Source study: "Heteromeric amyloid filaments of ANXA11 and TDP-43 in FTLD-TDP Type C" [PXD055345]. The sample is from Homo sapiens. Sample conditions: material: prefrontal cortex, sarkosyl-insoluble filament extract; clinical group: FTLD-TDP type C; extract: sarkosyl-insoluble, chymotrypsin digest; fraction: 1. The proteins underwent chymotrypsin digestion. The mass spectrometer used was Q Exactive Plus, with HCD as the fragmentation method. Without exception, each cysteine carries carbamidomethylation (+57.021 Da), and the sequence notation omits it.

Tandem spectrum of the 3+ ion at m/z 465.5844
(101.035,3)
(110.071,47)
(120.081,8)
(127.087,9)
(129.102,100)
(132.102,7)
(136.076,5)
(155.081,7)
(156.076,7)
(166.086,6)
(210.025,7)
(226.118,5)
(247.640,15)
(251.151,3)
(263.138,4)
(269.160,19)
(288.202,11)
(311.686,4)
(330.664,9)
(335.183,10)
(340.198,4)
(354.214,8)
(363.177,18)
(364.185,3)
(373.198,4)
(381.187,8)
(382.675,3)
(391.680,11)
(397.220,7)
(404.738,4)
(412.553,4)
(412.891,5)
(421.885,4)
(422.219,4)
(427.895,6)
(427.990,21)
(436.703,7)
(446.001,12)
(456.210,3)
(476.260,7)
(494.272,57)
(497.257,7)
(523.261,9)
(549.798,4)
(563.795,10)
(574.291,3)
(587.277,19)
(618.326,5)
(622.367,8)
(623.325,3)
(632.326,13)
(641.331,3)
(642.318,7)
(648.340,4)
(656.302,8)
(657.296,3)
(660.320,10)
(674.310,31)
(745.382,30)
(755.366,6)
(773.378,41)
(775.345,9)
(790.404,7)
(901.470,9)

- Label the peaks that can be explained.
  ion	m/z
y1 +L	132.10
y2 +H	269.16
y3 +A	340.20
y4 +G	397.22
y5 +P	494.27
y5++	247.64
y6 +K	622.37
y6++	311.69
y8++ +SV	404.74
y12++	648.34
b5	587.28
b6 +S	674.31
b7 +V	773.38
b8 +K	901.47
b11++ +PGA	563.80
b12++ +H	632.33
y2-H2O	251.15
b6-H2O	656.30
b7-H2O	755.37
b12-H2O++	623.33
a7	745.38
int(PG-CO)	127.09
int(PG)	155.08
int(PGA)	226.12
int(KPGA)	354.21
int(PGAH)	363.18
H immonium	110.07

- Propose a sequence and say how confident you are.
  VSREDSVKPGAHL
Confidence: 0.99

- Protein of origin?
  Heterogeneous nuclear ribonucleoprotein A3 (HNRNPA3, P51991), residues 111 to 123.